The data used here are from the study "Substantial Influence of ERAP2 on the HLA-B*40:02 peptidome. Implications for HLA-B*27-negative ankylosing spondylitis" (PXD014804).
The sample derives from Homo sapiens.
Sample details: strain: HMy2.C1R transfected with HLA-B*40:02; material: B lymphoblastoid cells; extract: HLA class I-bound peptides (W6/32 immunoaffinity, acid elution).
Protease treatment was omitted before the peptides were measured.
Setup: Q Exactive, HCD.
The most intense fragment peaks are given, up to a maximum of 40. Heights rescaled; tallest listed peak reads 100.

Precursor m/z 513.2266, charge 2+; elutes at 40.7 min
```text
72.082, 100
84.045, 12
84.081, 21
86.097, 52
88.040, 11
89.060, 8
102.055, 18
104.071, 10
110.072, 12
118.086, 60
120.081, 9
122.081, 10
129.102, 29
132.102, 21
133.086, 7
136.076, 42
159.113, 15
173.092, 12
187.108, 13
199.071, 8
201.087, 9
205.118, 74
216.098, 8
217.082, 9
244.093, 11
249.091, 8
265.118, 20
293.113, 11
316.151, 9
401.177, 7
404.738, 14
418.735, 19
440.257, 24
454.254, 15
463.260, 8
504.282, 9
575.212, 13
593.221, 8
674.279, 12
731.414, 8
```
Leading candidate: NETM(ox)TVESV
Certainty: high, 99%
Modified residues: oxidation on M4
Calculated monoisotopic mass: 1024.4383 Da
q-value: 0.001
Protein's organism: Homo sapiens
Measured neutral mass: 1024.439 Da
Residues the ladder does not order: N1-E2, T3-T5, V6-E7
Peak identities:
V immonium	72.082
E-18 immonium	84.045
E immonium	102.055
y1	118.086
y2-18	187.108
int. ES-18	199.071
y2	205.118
a2	216.098
int. ES	217.082
b2	244.093
int. TM(ox)	249.091
y3-18	316.151
b5-18	575.212
b5	593.221
b6-18	674.279